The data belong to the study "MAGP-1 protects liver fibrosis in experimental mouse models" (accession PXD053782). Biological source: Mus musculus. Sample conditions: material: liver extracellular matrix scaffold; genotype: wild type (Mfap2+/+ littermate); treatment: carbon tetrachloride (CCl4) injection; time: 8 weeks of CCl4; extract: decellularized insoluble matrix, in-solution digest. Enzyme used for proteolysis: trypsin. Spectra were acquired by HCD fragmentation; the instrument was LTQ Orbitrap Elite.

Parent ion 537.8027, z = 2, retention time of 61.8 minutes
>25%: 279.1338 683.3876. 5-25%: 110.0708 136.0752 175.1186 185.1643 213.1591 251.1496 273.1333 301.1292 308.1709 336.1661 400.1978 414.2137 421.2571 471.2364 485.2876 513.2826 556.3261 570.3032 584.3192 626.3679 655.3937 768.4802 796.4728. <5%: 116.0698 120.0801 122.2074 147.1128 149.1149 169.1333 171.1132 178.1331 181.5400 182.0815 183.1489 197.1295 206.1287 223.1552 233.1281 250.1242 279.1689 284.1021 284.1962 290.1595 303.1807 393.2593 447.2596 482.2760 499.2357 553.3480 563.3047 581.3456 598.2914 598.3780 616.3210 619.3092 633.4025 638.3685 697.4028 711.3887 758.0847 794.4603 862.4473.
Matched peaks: y1 +Y 182.0815 | y2 +P 279.1338 | y7 862.4473 | b2 +LV 213.1591 | b4 +YH 513.2826 | b5 +L 626.3679 | b6 +G 683.3876 | b7 +L 796.4728 | a2 185.1643 | a4 485.2876 | a6 655.3937 | a7 768.4802 | LG internal 171.1132 | HL-CO internal 223.1552 | HL internal 251.1496 | YH-CO internal 273.1333 | LGL internal 284.1962 | YH internal 301.1292 | HLG internal 308.1709 | VYH internal 400.1978 | YHL internal 414.2137 | HLGL internal 421.2571 | YHLG internal 471.2364 | imm(H) 110.0708 | imm(Y) 136.0752
Best match: LVYHLGLPY (high, 99%)
Formula: C54H79N11O12
Monoisotopic mass: 1073.5910 Da
Intensity explained: 71%
Cleavages seen: 6 of 8
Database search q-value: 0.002
From protein: Selenoprotein P (Selenop, P70274)
Protein positions: 143-151
Residues the ladder does not order: L1-V2, Y3-H4